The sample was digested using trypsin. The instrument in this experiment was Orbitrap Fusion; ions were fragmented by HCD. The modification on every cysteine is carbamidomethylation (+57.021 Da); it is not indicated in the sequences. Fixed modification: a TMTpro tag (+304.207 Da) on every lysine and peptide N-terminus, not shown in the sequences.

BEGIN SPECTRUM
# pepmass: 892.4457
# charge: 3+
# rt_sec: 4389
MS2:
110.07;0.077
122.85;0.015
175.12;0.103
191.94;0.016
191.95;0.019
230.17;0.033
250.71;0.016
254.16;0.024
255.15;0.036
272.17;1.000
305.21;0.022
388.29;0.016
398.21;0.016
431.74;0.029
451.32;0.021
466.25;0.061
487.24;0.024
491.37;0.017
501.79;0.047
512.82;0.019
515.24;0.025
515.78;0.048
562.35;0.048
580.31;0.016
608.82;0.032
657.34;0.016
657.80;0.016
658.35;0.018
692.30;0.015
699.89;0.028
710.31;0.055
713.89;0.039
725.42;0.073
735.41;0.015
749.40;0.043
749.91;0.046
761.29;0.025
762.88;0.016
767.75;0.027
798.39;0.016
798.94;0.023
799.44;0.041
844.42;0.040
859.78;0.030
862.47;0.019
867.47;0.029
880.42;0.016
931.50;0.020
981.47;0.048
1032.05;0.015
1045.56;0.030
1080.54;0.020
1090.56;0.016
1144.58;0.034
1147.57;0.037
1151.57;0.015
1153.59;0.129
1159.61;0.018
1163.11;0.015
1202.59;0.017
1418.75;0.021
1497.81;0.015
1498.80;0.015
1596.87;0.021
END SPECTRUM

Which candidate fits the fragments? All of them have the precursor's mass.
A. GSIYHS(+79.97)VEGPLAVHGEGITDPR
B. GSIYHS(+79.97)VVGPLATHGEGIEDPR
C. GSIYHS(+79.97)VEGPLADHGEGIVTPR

Result: A, GSIYHS(+79.97)VEGPLAVHGEGITDPR. Matched b and y ions by option: 17 for A, 9 for B and 14 for C.

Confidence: very strong, 99%
Assignments:
immonium H	110.07
y1	175.12
y2-18	254.16
y2-17	255.15
y2	272.17
tag ion	305.21
b5(2+)	431.74
b6-98(2+)	466.25
b6(2+)	515.24
b7-98(2+)	515.78
b3	562.35
b8-98(2+)	580.31
b9-98(2+)	608.82
b10-98(2+)	657.34
b9(2+)	657.80
y6	658.35
b11-98(2+)	713.89
b4	725.42
b12-98(2+)	749.40
b12-98(2+) M+1	749.91
b11(2+)	762.88
b12(2+)	798.39
b13-98(2+)	798.94
b13-98(2+) M+1	799.44
y8	844.42
parent-98(3+)	859.78
b5	862.47
b14-98(2+)	867.47
b6-98	931.50
y9	981.47
b18-98(2+)	1045.56
y10	1080.54
y11	1151.57
b20-98(2+)	1153.59
b8-98	1159.61
b20(2+)	1202.59
y14	1418.75
b12-98	1497.81
b12-98 M+1	1498.80
b13-98	1596.87